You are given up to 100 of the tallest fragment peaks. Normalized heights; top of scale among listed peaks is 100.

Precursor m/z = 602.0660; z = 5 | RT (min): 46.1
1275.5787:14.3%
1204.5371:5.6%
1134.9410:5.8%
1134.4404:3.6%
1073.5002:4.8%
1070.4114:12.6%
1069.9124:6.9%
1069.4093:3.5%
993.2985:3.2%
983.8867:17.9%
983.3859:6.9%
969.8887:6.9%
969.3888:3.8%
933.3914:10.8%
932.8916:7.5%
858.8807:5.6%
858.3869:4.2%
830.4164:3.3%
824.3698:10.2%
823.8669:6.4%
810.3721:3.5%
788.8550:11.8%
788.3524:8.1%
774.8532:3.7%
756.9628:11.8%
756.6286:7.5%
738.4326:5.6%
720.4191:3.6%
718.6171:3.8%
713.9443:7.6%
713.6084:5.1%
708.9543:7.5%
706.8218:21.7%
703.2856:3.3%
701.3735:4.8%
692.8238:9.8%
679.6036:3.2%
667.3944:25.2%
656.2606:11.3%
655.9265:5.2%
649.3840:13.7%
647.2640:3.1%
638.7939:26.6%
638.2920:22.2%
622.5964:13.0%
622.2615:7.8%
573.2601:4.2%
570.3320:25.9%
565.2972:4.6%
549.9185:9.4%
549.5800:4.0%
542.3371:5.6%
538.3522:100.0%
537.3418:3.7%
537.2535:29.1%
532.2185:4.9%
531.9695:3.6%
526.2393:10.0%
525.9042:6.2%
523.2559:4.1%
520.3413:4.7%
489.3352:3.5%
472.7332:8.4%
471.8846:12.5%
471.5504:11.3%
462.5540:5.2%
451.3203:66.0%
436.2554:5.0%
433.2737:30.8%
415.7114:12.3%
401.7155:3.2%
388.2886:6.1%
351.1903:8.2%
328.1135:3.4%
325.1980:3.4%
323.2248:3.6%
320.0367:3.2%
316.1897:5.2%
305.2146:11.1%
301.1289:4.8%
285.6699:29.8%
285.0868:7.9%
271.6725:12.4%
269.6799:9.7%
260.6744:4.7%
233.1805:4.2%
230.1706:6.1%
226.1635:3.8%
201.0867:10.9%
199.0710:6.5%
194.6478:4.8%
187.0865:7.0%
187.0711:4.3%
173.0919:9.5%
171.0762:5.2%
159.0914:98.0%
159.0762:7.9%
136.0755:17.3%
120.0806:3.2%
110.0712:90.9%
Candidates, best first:
  (+304.21)-QHMENEMAHYACDCWDAESK(+304.21) [99%]
Modified residues: a TMTpro tag on the N-terminus and a TMTpro tag on K20
Molecular formula: C114[13C]14H190N30[15N]4O41S4
Precursor error: -4.2 ppm
Matched intensity: 76%
Organism: Homo sapiens
Precursor neutral mass: 3005.294 Da
Stretches of unproven order: C12-D13, C14-D16
Fragment ions: immonium H 110.0712 | immonium Y 136.0755 | internal DA-CO 159.0762 | immonium W 159.0914 | internal AE-CO 173.0919 | internal DA 187.0711 | internal AE 201.0867 | y1++ 226.1635 | y2-H2O++ 260.6744 | y2++ 269.6799 | b2++ 285.6699 | internal HY 301.1289 | tag ion 305.2146 | y3-H2O++ 325.1980 | b3++ 351.1903 | b4++ 415.7114 | b1+ 433.2737 | y1+ 451.3203 | b9+++ 471.5504 | b9+++ M+1 471.8846 | b5++ 472.7332 | y2-H2O+ 520.3413 | b10+++ 525.9042 | b10+++ M+1 526.2393 | b6++ 537.2535 | y2+ 538.3522 | a2+ 542.3371 | b11+++ 549.5800 | b2+ 570.3320 | b13+++ 622.2615 | b13+++ M+1 622.5964 | b8++ 638.2920 | b8++ M+1 638.7939 | y3-H2O+ 649.3840 | y3+ 667.3944 | b3+ 701.3735 | b9++ 706.8218 | y4-H2O+ 720.4191 | y4+ 738.4326 | b16+++ 756.9628 | b10++ 788.3524 | b10++ M+1 788.8550 | b11++ 823.8669 | b11++ M+1 824.3698 | b4+ 830.4164 | b13++ 932.8916 | b13++ M+1 933.3914 | b6+ 1073.5002 | b16++ 1134.9410 | b7+ 1204.5371 | b8+ 1275.5787

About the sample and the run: Sample source (organism): Homo sapiens. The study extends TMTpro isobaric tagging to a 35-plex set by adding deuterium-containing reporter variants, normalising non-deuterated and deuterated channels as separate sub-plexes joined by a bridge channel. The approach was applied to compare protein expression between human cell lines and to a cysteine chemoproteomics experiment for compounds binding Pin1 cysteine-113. Cell lysis in 8 M urea/EPPS, reduction (TCEP), alkylation (iodoacetamide), chloroform-methanol precipitation, Lys-C/trypsin digestion, TMTpro/TMTproD labelling with bridge channel, pooling, Sep-Pak desalting; Orbitrap Exploris 480 / Eclipse LC-MS/MS. Sample conditions: material: cells. Protease for the digest: trypsin. For these spectra the fragmentation method was HCD.